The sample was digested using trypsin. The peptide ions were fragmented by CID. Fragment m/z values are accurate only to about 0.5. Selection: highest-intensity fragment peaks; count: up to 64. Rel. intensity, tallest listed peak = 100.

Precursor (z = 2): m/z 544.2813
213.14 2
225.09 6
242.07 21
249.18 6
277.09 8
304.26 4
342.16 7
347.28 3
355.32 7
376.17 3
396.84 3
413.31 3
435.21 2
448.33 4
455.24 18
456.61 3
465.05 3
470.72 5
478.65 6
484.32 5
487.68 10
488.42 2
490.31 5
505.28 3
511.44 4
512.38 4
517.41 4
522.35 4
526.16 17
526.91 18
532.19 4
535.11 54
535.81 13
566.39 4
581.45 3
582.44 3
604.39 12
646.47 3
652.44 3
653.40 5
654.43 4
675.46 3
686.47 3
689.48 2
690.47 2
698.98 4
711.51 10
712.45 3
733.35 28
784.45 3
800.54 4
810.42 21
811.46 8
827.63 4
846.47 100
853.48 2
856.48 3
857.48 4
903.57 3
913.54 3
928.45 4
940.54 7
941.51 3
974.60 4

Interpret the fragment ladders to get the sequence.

Precursor neutral mass is 1086.548 Da (m/z 544.2813, charge state 2+).

y ladder, read from the C-terminal end, beginning with water plus a proton (19.018):
y2 304.26: +285.24 = a gap (could be E + R, or V + W, in either order)
y3 490.31: +186.05 = W
y4 604.39: +114.08 = N
y5 733.35: +128.96 = E
y6 846.47: +113.12 = L/I
y7 974.60: +128.13 = K/Q
End of the y ladder to MH+: 112.96 = L/I

Series: b; read from: N-terminus; start: a proton (1.007):
b2 242.07: +241.06 = a gap (could be K/Q + L/I, in either order)
b3 355.32: +113.25 = L/I
b4 484.32: +129.00 = E
b6 784.45: +300.13 = a gap (could be H + Y, or N + W, in either order)
b7 913.54: +129.09 = E
Interval from the last b ion to the full peptide (MH+ less H2O): 156.00 = R

Matched to IQLENWER, 1086.546 Da calc. Telling L from I or K from Q takes more than these masses.

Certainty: 99%
Peak annotations: 304.26 is y2, 490.31 is y3, 604.39 is y4, 733.35 is y5, 846.47 is y6, 974.60 is y7, 487.68 is y7(2+), 242.07 is b2, 355.32 is b3, 484.32 is b4, 784.45 is b6, 913.54 is b7, 225.09 is b2-17, 535.11 is precursor-18(2+)